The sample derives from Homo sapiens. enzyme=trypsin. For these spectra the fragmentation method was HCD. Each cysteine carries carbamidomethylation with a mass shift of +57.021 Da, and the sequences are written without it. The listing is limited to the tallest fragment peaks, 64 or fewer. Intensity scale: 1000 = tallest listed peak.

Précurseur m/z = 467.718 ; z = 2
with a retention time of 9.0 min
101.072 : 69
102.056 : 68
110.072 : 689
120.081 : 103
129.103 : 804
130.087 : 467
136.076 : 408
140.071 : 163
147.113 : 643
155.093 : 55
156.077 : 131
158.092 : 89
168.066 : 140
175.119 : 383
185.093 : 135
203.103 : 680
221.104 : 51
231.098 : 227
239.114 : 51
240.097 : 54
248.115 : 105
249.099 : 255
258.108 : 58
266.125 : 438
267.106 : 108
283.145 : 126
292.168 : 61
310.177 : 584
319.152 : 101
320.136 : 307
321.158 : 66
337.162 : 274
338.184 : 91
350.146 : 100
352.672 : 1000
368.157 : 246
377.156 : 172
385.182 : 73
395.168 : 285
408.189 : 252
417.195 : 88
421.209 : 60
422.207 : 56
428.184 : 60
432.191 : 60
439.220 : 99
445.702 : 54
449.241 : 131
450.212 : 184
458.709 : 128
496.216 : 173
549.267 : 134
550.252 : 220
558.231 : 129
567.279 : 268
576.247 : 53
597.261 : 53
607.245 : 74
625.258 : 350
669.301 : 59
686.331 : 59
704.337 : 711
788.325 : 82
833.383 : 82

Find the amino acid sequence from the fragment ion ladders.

The 2+ precursor at m/z 467.718 corresponds to a neutral mass of 933.421 Da.

The y-ion series, read from the C-terminus, with a start of 19.018 (water plus a proton):
y1 147.113: +128.095 = K
y2 310.177: +163.064 = Y
y3 439.220: +129.043 = E
y4 567.279: +128.059 = Q
y5 704.337: +137.058 = H
y6 833.383: +129.046 = E
End of the y ladder to MH+: 101.05 = T

b ladder, starting at 1.007 for a proton, read from the N-terminus:
b2 231.098: +230.091 = a gap that could be E + T, or M + V
b3 368.157: +137.059 = H
b4 496.216: +128.059 = Q
b5 625.258: +129.042 = E
b6 788.325: +163.067 = Y
Gap from the last b ion to MH+ - H2O: 128.09 = K

The sequence assigned to this spectrum is TEHQEYK, and its computed mass is 933.419 Da.

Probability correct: 99%
Peak identities: imm(Q) 101.072, imm(E) 102.056, imm(H) 110.072, y1-H2O 129.103, y1-NH3 130.087, imm(Y) 136.076, y1 147.113, a2 203.103, b2 231.098, b4-NH3²⁺ 240.097, int. QE 258.108, int. HQ 266.125, y2-H2O 292.168, y2 310.177, b3-H2O 350.146, y5²⁺ 352.672, b3 368.157, int. EHQ-H2O 377.156, int. EHQ 395.168, y6-H2O²⁺ 408.189, y6²⁺ 417.195, y3-H2O 421.209, y3 439.220, precursor-H2O²⁺ 458.709, b4 496.216, y4-H2O 549.267, y4-NH3 550.252, int. HQEY 558.231, y4 567.279, a5 597.261, b5-H2O 607.245, b5 625.258, y5-H2O 686.331, y5 704.337, b6 788.325, y6 833.383